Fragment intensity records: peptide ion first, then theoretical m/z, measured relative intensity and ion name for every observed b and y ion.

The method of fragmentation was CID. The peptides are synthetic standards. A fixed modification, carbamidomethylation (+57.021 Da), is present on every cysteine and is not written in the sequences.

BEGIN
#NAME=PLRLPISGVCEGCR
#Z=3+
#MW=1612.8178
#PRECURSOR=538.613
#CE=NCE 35
peak_mz=175.1190, RelativeIntensity=1, id=y1
peak_mz=211.1441, RelativeIntensity=2, id=b2
peak_mz=289.1947, RelativeIntensity=10, id=b5^2+
peak_mz=335.1496, RelativeIntensity=4, id=y2
peak_mz=341.1258, RelativeIntensity=38, id=y5^2+
peak_mz=345.7367, RelativeIntensity=13, id=b6^2+
peak_mz=367.2452, RelativeIntensity=3, id=b3
peak_mz=389.2527, RelativeIntensity=13, id=b7^2+
peak_mz=390.6600, RelativeIntensity=10, id=y6^2+
peak_mz=392.1711, RelativeIntensity=29, id=y3
peak_mz=417.7634, RelativeIntensity=39, id=b8^2+
peak_mz=419.1707, RelativeIntensity=15, id=y7^2+
peak_mz=462.6867, RelativeIntensity=20, id=y8^2+
peak_mz=467.2976, RelativeIntensity=61, id=b9^2+
peak_mz=480.3293, RelativeIntensity=6, id=b4
peak_mz=521.2137, RelativeIntensity=37, id=y4
peak_mz=547.3130, RelativeIntensity=8, id=b10^2+
peak_mz=567.7552, RelativeIntensity=2, id=y10^2+
peak_mz=611.8343, RelativeIntensity=26, id=b11^2+
peak_mz=624.2972, RelativeIntensity=3, id=y11^2+
peak_mz=640.3450, RelativeIntensity=4, id=b12^2+
peak_mz=681.2443, RelativeIntensity=100, id=y5
peak_mz=690.4661, RelativeIntensity=21, id=b6
peak_mz=702.3477, RelativeIntensity=9, id=y12^2+
peak_mz=720.3604, RelativeIntensity=6, id=b13^2+
peak_mz=758.8898, RelativeIntensity=4, id=y13^2+
peak_mz=777.4981, RelativeIntensity=13, id=b7
peak_mz=780.3127, RelativeIntensity=6, id=y6
peak_mz=834.5196, RelativeIntensity=32, id=b8
peak_mz=837.3342, RelativeIntensity=9, id=y7
peak_mz=924.3662, RelativeIntensity=13, id=y8
peak_mz=933.5880, RelativeIntensity=17, id=b9
END

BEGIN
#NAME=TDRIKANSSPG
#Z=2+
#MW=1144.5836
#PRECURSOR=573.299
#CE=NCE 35
peak_mz=173.0921, RelativeIntensity=34, id=y2
peak_mz=217.0819, RelativeIntensity=2, id=b2
peak_mz=260.1241, RelativeIntensity=8, id=y3
peak_mz=343.2032, RelativeIntensity=2, id=b6^2+
peak_mz=347.1561, RelativeIntensity=1, id=y4
peak_mz=373.1830, RelativeIntensity=10, id=b3
peak_mz=400.2247, RelativeIntensity=4, id=b7^2+
peak_mz=443.7407, RelativeIntensity=7, id=b8^2+
peak_mz=461.1991, RelativeIntensity=14, id=y5
peak_mz=465.2618, RelativeIntensity=56, id=y9^2+
peak_mz=486.2671, RelativeIntensity=17, id=b4
peak_mz=487.2567, RelativeIntensity=43, id=b9^2+
peak_mz=522.7753, RelativeIntensity=2, id=y10^2+
peak_mz=532.2361, RelativeIntensity=4, id=y6
peak_mz=535.7831, RelativeIntensity=12, id=b10^2+
peak_mz=614.3621, RelativeIntensity=27, id=b5
peak_mz=660.3311, RelativeIntensity=6, id=y7
peak_mz=685.3992, RelativeIntensity=10, id=b6
peak_mz=773.4152, RelativeIntensity=5, id=y8
peak_mz=799.4421, RelativeIntensity=15, id=b7
peak_mz=886.4741, RelativeIntensity=16, id=b8
peak_mz=929.5163, RelativeIntensity=4, id=y9
peak_mz=973.5061, RelativeIntensity=100, id=b9
END

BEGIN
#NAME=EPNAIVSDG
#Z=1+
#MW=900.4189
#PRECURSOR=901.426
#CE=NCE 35
peak_mz=412.1827, RelativeIntensity=10, id=b4
peak_mz=490.2508, RelativeIntensity=10, id=y5
peak_mz=525.2667, RelativeIntensity=63, id=b5
peak_mz=561.2878, RelativeIntensity=7, id=y6
peak_mz=624.3351, RelativeIntensity=100, id=b6
peak_mz=675.3308, RelativeIntensity=17, id=y7
peak_mz=711.3672, RelativeIntensity=33, id=b7
peak_mz=772.3835, RelativeIntensity=3, id=y8
peak_mz=826.3941, RelativeIntensity=93, id=b8
END

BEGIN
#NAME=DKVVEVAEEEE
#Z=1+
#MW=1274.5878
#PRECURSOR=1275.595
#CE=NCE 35
peak_mz=442.2660, RelativeIntensity=3, id=b4
peak_mz=535.1882, RelativeIntensity=1, id=y4
peak_mz=571.3086, RelativeIntensity=10, id=b5
peak_mz=606.2253, RelativeIntensity=2, id=y5
peak_mz=670.3770, RelativeIntensity=26, id=b6
peak_mz=705.2938, RelativeIntensity=3, id=y6
peak_mz=741.4141, RelativeIntensity=22, id=b7
peak_mz=834.3364, RelativeIntensity=5, id=y7
peak_mz=870.4567, RelativeIntensity=40, id=b8
peak_mz=933.4047, RelativeIntensity=4, id=y8
peak_mz=999.4993, RelativeIntensity=71, id=b9
peak_mz=1032.4731, RelativeIntensity=2, id=y9
peak_mz=1128.5419, RelativeIntensity=100, id=b10
peak_mz=1160.5681, RelativeIntensity=22, id=y10
END

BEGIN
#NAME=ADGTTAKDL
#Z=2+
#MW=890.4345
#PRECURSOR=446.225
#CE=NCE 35
peak_mz=132.1019, RelativeIntensity=6, id=y1
peak_mz=187.0713, RelativeIntensity=26, id=b2
peak_mz=244.0928, RelativeIntensity=5, id=b3
peak_mz=247.1288, RelativeIntensity=26, id=y2
peak_mz=345.1405, RelativeIntensity=23, id=b4
peak_mz=353.1925, RelativeIntensity=3, id=y7^2+
peak_mz=375.2238, RelativeIntensity=23, id=y3
peak_mz=380.6772, RelativeIntensity=9, id=b8^2+
peak_mz=410.7060, RelativeIntensity=15, id=y8^2+
peak_mz=517.2253, RelativeIntensity=11, id=b6
peak_mz=547.3086, RelativeIntensity=100, id=y5
peak_mz=645.3203, RelativeIntensity=18, id=b7
peak_mz=648.3563, RelativeIntensity=11, id=y6
peak_mz=705.3777, RelativeIntensity=68, id=y7
peak_mz=760.3472, RelativeIntensity=32, id=b8
peak_mz=820.4047, RelativeIntensity=6, id=y8
END

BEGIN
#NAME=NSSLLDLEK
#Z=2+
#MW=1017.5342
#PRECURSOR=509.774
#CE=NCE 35
peak_mz=202.0822, RelativeIntensity=32, id=b2
peak_mz=289.1143, RelativeIntensity=6, id=b3
peak_mz=389.2395, RelativeIntensity=6, id=y3
peak_mz=402.1983, RelativeIntensity=6, id=b4
peak_mz=452.7529, RelativeIntensity=13, id=y8^2+
peak_mz=504.2664, RelativeIntensity=19, id=y4
peak_mz=617.3505, RelativeIntensity=61, id=y5
peak_mz=730.4345, RelativeIntensity=45, id=y6
peak_mz=817.4666, RelativeIntensity=100, id=y7
peak_mz=872.4360, RelativeIntensity=3, id=b8
peak_mz=904.4986, RelativeIntensity=3, id=y8
END